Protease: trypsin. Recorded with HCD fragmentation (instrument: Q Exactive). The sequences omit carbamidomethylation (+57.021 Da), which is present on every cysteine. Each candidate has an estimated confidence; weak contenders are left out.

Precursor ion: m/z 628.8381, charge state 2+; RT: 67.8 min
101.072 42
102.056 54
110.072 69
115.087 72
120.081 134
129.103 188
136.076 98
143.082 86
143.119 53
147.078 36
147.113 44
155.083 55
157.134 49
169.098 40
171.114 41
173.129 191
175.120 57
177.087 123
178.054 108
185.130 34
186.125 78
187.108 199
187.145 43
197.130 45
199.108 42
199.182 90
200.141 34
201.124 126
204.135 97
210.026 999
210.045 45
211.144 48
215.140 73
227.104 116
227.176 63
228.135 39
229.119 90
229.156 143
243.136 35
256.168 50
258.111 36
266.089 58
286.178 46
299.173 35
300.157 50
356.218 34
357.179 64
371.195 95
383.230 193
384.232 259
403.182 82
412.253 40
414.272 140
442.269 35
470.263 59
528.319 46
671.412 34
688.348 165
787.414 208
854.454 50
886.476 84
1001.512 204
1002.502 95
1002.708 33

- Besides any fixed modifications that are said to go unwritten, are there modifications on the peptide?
  No modification to report.

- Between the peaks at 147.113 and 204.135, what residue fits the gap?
  The difference is 57.022, which corresponds to glycine (G), residue mass 57.021.

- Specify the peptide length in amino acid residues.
  Residue count: 12.

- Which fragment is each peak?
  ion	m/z
a2+	115.087
y1-H2O+	129.103
b2+	143.082
y1+	147.113
y2-H2O+	186.125
y2-NH3+	187.108
y2+	204.135
b3+	256.168
internal AID	300.157
b4+	371.195
y4+	414.272
a5+	442.269
b5+	470.263
y5+	528.319
y6+	688.348
y7+	787.414
y9+	1001.512

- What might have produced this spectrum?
  AAIDVVCNPLGK (99%)

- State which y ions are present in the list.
  y1, y2, y4, y5, y6, y7 and y9.

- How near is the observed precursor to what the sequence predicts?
  The calculated m/z equals 628.8370; accordingly, the error equals +1.7 ppm.